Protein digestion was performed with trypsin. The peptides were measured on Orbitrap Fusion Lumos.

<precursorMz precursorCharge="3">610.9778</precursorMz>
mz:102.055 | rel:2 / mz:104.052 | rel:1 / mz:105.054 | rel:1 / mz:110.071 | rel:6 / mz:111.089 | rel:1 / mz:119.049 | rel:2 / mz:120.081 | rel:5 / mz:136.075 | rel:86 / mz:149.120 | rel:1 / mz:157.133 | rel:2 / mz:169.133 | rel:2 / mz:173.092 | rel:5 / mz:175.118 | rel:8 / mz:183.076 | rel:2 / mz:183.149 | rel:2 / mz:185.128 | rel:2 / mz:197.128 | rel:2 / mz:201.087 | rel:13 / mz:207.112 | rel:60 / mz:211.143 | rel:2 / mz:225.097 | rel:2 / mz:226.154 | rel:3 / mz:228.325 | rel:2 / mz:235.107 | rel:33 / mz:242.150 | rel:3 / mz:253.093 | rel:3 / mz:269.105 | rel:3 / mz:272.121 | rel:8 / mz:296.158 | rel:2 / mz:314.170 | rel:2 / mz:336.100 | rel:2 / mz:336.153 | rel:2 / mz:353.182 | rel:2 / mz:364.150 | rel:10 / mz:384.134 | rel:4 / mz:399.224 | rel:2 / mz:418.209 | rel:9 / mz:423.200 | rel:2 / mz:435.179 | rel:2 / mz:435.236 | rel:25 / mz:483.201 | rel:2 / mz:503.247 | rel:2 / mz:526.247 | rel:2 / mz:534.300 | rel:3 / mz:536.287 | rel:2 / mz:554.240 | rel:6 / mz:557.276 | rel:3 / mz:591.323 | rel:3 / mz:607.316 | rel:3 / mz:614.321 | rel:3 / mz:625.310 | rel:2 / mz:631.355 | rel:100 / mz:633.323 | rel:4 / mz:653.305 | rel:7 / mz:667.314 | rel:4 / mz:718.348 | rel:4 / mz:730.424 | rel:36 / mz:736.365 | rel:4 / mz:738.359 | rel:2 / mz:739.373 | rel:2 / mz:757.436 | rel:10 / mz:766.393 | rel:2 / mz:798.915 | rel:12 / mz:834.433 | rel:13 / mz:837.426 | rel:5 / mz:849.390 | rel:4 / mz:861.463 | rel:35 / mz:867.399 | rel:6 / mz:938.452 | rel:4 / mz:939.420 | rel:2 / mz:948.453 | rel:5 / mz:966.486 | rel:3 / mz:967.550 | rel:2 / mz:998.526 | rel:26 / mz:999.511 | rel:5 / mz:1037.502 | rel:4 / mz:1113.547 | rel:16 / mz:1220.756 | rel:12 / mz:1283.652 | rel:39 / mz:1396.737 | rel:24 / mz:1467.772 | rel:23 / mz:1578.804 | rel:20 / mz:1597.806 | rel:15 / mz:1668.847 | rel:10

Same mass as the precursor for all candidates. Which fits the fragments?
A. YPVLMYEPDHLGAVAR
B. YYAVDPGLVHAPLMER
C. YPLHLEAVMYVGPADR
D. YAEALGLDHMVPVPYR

(D)

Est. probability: 99%
Matched peaks:
m/z 175.118: y1
m/z 435.236: y3
m/z 534.300: y4
m/z 631.355: y5
m/z 730.424: y6
m/z 861.463: y7
m/z 998.526: y8
m/z 1113.547: y9
m/z 557.276: y9 2+
m/z 1283.652: y11
m/z 1396.737: y12
m/z 1467.772: y13
m/z 798.915: y14 2+
m/z 834.433: y15 2+
m/z 235.107: b2
m/z 364.150: b3
m/z 418.209: y3-NH3
m/z 633.323: y11-H2O 2+
m/z 1578.804: y14-H2O
m/z 207.112: a2
m/z 336.153: a3
m/z 157.133: internal AL-CO
m/z 169.133: internal VP-CO
m/z 173.092: internal AE-CO
m/z 183.076: internal AE-H2O
m/z 185.128: internal AL
m/z 197.128: internal VP
m/z 201.087: internal AE
m/z 225.097: internal DH-CO
m/z 242.150: internal ALG
m/z 253.093: internal DH
m/z 269.105: internal HM
m/z 272.121: internal AEA
m/z 296.158: internal EAL-H2O
m/z 314.170: internal EAL
m/z 384.134: internal DHM
m/z 399.224: internal LGLD
m/z 423.200: internal GLDH
m/z 483.201: internal DHMV
m/z 102.055: E immonium
m/z 104.052: M immonium
m/z 110.071: H immonium
m/z 136.075: Y immonium